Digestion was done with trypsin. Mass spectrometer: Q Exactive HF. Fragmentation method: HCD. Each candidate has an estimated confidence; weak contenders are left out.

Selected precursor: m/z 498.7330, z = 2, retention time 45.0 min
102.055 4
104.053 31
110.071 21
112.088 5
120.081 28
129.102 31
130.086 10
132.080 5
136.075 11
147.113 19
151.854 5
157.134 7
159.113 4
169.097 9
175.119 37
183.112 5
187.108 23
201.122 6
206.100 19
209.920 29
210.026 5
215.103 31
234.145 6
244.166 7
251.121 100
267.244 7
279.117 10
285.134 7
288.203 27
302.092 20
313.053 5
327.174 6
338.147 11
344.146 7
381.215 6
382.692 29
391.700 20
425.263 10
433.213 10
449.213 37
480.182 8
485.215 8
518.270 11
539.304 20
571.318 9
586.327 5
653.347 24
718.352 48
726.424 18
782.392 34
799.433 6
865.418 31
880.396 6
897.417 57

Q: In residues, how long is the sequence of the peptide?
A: The peptide has 8 residues.

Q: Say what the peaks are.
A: 102.055 (imm E); 104.053 (imm M); 110.071 (imm H); 120.081 (imm F); 129.102 (y1-H2O); 130.086 (y1-NH3); 147.113 (y1); 234.145 (y2); 251.121 (a2); 279.117 (b2); 338.147 (int. AEH); 381.215 (y3); 433.213 (y7(2+)); 485.215 (int. FAEH); 518.270 (y4); 718.352 (y6); 865.418 (y7)

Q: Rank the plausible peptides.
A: MFAEHFSK
Posterior probability: 99%

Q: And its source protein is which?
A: DNA gyrase subunit B (gyrB, A0A3S6QLJ1, Liquorilactobacillus hordei), residues 367 to 374.